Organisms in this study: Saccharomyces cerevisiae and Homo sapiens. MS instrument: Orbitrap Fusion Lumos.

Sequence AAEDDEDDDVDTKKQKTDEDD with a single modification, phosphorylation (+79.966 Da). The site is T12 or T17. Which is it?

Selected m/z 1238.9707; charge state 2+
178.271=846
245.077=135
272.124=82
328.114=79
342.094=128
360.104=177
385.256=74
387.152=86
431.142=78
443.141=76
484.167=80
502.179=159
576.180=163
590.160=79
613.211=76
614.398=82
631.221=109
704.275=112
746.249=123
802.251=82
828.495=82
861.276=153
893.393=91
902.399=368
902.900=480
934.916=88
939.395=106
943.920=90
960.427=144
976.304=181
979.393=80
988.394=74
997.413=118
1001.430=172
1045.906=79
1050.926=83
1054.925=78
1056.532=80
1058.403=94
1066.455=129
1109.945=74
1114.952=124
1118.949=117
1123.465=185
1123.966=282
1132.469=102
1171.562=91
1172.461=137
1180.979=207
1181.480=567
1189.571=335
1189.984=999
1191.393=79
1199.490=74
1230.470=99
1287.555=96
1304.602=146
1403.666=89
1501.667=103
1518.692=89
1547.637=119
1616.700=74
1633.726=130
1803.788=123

Evidence: b_16++ at 902.399, b_14 at 1547.637 and b_16 at 1803.788. Fits T17. Does not fit T12. AAEDDEDDDVDTKKQKT[+79.9663]DEDD, with T17 as the site.

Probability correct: 99%
Assigned peaks: 245.08: int(ED) | 272.12: b_3 | 360.10: y_3-H2O | 385.26: int(KKQ) | 387.15: b_4 | 431.14: int(AEDD) | 484.17: b_5-H2O | 502.18: b_5 | 576.18: y_5-H3PO4 | 613.21: b_6-H2O | 631.22: b_6 | 704.28: y_6-H3PO4 | 746.25: b_7 | 802.25: y_6 | 861.28: b_8 | 893.39: b_16-H2O++ | 902.40: b_16++ | 902.90: b_16++ M+1 | 939.40: y_16-H3PO4++ | 943.92: b_17-H3PO4++ | 960.43: y_8-H3PO4 | 976.30: b_9 | 979.39: y_16-H2O++ | 988.39: y_16++ | 1001.43: b_18-H3PO4++ | 1045.91: y_17++ | 1058.40: y_8 | 1114.95: b_19++ | 1118.95: y_19-H3PO4++ | 1123.47: b_20-H3PO4++ | 1123.97: b_20-H3PO4++ M+1 | 1172.46: b_20++ | 1189.57: y_10-H3PO4 | 1189.98: p-H3PO4++ | 1230.47: p-NH3++ | 1287.56: y_10 | 1304.60: y_11-H3PO4 | 1403.67: y_12-H3PO4 | 1518.69: y_13-H3PO4 | 1547.64: b_14 | 1633.73: y_14-H3PO4 | 1803.79: b_16